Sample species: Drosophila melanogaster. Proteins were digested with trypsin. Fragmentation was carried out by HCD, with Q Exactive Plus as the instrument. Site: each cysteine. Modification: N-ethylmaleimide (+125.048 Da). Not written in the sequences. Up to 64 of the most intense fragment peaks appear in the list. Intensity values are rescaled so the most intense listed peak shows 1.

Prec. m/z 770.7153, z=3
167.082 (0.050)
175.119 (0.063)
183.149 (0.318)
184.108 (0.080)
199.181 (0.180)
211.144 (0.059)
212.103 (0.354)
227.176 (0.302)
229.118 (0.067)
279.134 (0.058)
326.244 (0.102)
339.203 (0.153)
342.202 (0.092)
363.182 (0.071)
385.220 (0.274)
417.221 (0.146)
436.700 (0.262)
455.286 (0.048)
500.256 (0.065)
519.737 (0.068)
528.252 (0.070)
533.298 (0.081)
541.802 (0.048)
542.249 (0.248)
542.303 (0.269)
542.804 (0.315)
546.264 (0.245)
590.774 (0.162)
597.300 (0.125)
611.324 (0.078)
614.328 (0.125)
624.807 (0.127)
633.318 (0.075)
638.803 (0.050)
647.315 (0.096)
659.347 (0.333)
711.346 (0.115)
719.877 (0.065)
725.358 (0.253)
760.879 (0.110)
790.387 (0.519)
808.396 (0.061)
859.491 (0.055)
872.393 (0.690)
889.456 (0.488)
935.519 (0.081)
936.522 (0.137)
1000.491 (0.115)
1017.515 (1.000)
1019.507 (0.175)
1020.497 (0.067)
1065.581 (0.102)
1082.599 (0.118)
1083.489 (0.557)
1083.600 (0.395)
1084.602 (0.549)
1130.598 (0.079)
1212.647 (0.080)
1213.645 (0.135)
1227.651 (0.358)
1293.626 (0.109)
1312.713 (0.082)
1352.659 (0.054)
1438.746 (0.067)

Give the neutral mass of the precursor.
(m/z − 1.00728) × 3 = 2309.124 Da.

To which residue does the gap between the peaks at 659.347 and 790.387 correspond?
Measured gap 131.040 versus residue mass 131.040: a match to methionine (M).

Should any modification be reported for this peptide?
Yes - oxidation on M7.

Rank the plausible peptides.
RLDPDQM[Oxidation]PNPIQVMIENQR
P(correct): 99%

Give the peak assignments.
ion	m/z
y1	175.119
y3	417.221
y4	546.264
y5	659.347
y6	790.387
y7	889.456
y8	1017.515
y9	1130.598
y10	1227.651
y10++	614.328
y12	1438.746
y12++	719.877
b3	385.220
b5	597.300
b6	725.358
b6++	363.182
b7	872.393
b7++	436.700
b9	1083.489
b9++	542.249
b10++	590.774
b11	1293.626
b11++	647.315
b12++	711.346
b13++	760.879
y4-H2O	528.252
y8-NH3	1000.491
y8-H2O++	500.256
b3-H2O++	184.108
b7-CH4SO	808.396
b11-NH3++	638.803
internal-PI-CO	183.149
internal-PI	211.144
internal-PN	212.103
internal-LD	229.118
internal-PIQ	339.203

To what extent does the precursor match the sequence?
The theoretical m/z is 770.7158, which gives an error of -0.7 ppm.

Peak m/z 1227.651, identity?
m/z 1227.651 is due to y10, that is, the last 10 residues (PIQVMIENQR), charge 1+.